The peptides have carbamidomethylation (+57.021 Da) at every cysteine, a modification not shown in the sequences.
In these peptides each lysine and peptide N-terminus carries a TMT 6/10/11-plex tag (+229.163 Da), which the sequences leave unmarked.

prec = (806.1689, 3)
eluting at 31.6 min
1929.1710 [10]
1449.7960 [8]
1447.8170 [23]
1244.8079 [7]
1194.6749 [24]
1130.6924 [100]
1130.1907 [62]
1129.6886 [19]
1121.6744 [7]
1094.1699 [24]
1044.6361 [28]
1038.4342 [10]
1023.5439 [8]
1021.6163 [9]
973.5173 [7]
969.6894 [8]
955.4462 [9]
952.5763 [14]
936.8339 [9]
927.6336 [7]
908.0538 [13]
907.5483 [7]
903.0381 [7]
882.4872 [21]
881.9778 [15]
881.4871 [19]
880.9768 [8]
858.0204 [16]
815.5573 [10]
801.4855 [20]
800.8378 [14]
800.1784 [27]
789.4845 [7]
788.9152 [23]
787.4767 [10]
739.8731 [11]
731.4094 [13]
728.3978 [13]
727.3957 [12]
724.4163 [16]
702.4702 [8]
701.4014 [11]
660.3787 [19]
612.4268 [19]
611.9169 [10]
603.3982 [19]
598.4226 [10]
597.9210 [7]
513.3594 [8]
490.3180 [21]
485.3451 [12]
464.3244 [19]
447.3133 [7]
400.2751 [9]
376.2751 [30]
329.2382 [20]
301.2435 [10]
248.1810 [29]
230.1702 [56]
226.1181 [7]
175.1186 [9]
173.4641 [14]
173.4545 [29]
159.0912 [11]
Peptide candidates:
1. VAIVKPGVPMEIVLNK and a sodium ion in place of a proton (+21.982 Da), position not fixed by the fragments | probable
Protein: Hypoxia up-regulated protein 1 (HYOU1, Q9Y4L1); Species: Homo sapiens; Measured neutral mass: 2415.485 Da
Peak assignments: 230.17: tag ion, 301.24: a1, 329.24: b1, 376.28: y1, 400.28: b2, 485.35: b5(2+), 490.32: y2, 513.36: b3, 603.40: y3, 611.92: b8(2+), 612.43: b4, 702.47: y4, 724.42: y11(2+), 801.49: b11(2+), 815.56: y5, 858.02: b12(2+), 903.04: y12(2+), 907.55: b13(2+), 908.05: b13(2+) iso1, 952.58: y13(2+), 969.69: b5, 1044.64: y15(2+), 1194.67: y8, 1447.82: y11

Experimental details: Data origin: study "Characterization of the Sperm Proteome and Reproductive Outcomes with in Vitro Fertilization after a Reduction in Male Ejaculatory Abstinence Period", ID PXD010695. Material from Homo sapiens was analysed. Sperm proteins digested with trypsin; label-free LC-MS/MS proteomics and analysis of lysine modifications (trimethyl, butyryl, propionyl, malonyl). The sample: material: sperm from semen; clinical group: normal. The protease here was trypsin. The spectra come from Orbitrap Fusion, and fragmentation was by HCD.